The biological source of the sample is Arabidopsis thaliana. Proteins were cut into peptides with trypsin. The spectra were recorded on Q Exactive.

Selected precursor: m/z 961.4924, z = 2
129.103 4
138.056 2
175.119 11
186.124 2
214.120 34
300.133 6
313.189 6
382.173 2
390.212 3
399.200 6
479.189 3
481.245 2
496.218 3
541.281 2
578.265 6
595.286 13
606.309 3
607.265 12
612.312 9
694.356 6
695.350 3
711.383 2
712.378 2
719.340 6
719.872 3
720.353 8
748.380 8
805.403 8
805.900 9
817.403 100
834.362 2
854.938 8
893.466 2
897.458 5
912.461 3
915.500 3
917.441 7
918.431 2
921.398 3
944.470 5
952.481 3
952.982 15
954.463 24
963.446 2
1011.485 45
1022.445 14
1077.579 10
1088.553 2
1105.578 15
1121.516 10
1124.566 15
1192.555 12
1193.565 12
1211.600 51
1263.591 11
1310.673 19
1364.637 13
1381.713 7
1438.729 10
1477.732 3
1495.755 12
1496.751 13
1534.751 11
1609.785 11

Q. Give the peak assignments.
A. {"175.119": "y1", "390.212": "y4", "607.265": "y6", "720.353": "y7", "817.403": "y8", "954.463": "y9", "1011.485": "y10", "1124.566": "y11", "1211.600": "y12", "606.309": "y12^2", "1310.673": "y13", "1381.713": "y14", "1438.729": "y15", "719.872": "y15^2", "1495.755": "y16", "748.380": "y16^2", "1609.785": "y17", "805.403": "y17^2", "854.938": "y18^2", "214.120": "b2", "313.189": "b3", "541.281": "b6", "612.312": "b7", "711.383": "b8", "1105.578": "b12", "1477.732": "y16-H2O", "595.286": "b7-NH3", "694.356": "b8-NH3", "1088.553": "b12-NH3", "186.124": "a2", "952.481": "parent-H2O^2", "952.982": "parent-NH3^2", "300.133": "NGGA internal", "805.900": "y17^2 13C", "1496.751": "y16 13C"}

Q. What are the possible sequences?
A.
* VNVNGGAVSLGHPLGC[Carbamidomethyl]SGAR (99%)

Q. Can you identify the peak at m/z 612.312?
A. The identity of the m/z 612.312 peak is b7: the first 7 residues (VNVNGGA), charge 1+.

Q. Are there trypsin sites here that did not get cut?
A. No missed sites.

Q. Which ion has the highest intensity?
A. The signal at m/z 817.403 is annotated y8: the last 8 residues (PLGCSGAR), charge 1+.

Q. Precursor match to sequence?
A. m/z (calc) = 961.4867; error = +5.9 ppm.